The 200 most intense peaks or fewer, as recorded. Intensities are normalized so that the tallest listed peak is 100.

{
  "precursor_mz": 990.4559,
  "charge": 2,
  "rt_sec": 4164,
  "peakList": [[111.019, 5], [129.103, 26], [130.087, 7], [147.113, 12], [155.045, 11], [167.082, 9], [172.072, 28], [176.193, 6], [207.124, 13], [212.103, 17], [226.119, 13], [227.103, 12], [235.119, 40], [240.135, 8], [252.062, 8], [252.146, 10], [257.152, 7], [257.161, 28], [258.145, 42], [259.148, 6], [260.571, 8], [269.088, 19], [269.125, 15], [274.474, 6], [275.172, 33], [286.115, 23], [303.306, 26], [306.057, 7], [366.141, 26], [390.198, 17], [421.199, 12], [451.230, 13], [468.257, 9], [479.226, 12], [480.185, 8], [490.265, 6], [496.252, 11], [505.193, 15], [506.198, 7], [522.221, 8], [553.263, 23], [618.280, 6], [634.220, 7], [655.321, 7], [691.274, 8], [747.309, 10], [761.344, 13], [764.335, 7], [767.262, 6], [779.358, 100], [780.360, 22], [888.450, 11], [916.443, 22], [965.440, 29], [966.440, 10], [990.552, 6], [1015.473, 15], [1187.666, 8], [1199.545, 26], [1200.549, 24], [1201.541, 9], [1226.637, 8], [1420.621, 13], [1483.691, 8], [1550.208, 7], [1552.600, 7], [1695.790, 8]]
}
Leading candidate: NGNPNGGGLPHWPEYDQK (confidence 99%)
Modifications: none
Molecular formula: C87H122N26O28
Calculated mass: 1978.8922 Da
Error: +2.6 ppm
Bond coverage: 10 of 17
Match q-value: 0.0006
Source protein: Carboxylesterase 1D (Ces1d, Q8VCT4)
Organism: Mus musculus
Order not fixed by the main ion series: N1-G2, P4-N5, G6-L9, P10-H11, P13-E14
Assignments:
129.103 y1-18
130.087 y1-17
147.113 y1
155.045 b2-17
172.072 b2
207.124 internal PH-28
212.103 internal NP
227.103 internal PE
235.119 internal PH
257.161 y2-18
258.145 y2-17
259.148 y2-17 M+1
269.088 b3-17
269.125 internal GNP
275.172 y2
286.115 b3
366.141 b4-17
390.198 y3
421.199 internal PHW
480.185 b5-17
496.252 internal PNGGGL
505.193 internal PEYD
506.198 internal PEYD M+1
553.263 y4
761.344 y6-18
764.335 b9-17
779.358 y6
780.360 y6 M+1
965.440 y7
966.440 y7 M+1
1015.473 b11
1199.545 y9
1200.549 y9 M+1
1483.691 y13

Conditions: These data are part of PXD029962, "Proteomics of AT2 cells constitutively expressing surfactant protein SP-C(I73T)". The sample was obtained from Mus musculus. Sample conditions: strain: C57BL/6J; material: isolated lung alveolar type 2 cells; genotype: Sftpc I73T knock-in (I73T/CreERT). The enzyme used for digestion was trypsin. Which instrument and fragmentation? Q Exactive HF and HCD.